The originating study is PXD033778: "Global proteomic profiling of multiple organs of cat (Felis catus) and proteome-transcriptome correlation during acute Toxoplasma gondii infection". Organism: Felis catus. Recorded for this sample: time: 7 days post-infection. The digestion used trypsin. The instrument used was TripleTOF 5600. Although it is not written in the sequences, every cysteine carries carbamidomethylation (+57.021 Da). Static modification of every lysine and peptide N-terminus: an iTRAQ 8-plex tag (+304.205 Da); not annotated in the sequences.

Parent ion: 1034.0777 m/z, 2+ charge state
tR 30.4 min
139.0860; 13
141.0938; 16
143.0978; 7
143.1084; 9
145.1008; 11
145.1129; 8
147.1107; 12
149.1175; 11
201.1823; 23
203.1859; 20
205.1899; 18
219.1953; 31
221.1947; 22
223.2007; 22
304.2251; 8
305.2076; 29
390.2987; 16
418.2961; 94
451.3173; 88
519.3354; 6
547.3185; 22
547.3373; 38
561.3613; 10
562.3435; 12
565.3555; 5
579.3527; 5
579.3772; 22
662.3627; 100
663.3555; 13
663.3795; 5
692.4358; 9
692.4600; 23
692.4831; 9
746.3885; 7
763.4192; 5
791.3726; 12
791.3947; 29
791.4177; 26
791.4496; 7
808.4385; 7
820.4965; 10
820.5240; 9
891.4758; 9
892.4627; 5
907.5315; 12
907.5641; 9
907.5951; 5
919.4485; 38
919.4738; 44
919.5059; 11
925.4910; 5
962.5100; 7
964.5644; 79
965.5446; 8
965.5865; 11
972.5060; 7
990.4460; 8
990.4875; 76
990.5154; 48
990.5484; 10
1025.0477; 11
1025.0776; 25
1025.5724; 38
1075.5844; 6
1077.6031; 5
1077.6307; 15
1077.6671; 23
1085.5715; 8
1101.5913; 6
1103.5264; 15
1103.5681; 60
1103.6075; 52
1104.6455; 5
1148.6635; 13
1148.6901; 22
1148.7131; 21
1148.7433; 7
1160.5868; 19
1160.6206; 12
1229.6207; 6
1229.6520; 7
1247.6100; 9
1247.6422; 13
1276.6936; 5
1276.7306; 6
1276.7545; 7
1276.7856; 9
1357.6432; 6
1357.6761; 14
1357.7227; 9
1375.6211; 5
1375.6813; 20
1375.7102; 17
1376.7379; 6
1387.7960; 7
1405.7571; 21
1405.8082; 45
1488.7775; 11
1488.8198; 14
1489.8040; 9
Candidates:
* IEDEQALGSQLQK (99%)
Mods: only the fixed ones | Monoisotopic mass: 2066.1469 Da | Precursor error: -2.9 ppm | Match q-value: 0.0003 | From protein: Myosin-7 (MYH7, A0ABI7YM36) | Location: 1094-1106 | Organism: Felis catus | Stretches of unproven order: none
Peak annotations:
390.30  a1
418.30  b1
451.32  y1
519.34  a2
547.34  b2
562.34  y2-NH3
579.38  y2
662.36  b3
692.46  y3
763.42  a4
791.42  b4
820.52  y4
891.48  a5
907.56  y5
919.47  b5
962.51  a6
964.56  y6
972.51  b6-H2O
990.52  b6
1025.08  precursor-H2O++
1025.57  precursor-NH3++
1077.67  y7
1085.57  b7-H2O
1103.61  b7
1148.69  y8
1160.62  b8
1229.62  b9-H2O
1247.64  b9
1276.75  y9
1357.68  b10-H2O
1375.71  b10
1387.80  y10-H2O
1405.81  y10
1488.78  b11